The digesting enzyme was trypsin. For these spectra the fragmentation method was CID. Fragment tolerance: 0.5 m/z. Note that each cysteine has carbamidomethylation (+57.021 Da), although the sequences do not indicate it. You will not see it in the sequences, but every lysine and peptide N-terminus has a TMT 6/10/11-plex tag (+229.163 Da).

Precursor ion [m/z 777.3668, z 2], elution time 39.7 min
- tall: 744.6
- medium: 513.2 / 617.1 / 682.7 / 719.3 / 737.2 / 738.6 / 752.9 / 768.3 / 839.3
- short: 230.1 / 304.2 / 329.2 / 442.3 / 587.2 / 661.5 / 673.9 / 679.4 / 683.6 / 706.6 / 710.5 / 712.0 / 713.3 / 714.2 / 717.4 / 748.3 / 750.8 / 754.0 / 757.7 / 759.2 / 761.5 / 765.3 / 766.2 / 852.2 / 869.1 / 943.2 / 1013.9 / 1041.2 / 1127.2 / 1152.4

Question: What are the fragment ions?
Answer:
y2	304.2
b1	329.2
b2	442.3
b3	513.2
y5	617.1
precursor-H2O^2+	768.3
b6-H3PO4	839.3
y8-H3PO4	943.2
y8	1041.2
y10-H3PO4	1127.2
b9-H3PO4	1152.4

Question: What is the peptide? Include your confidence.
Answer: VLAPCS[Phospho]PSEER - 0.95

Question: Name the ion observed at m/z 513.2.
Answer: The peak at m/z 513.2 belongs to b3, i.e. the first 3 residues (VLA), charge 1+.

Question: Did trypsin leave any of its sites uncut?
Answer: Count: 0.

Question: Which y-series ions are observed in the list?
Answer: y2, y5 and y8.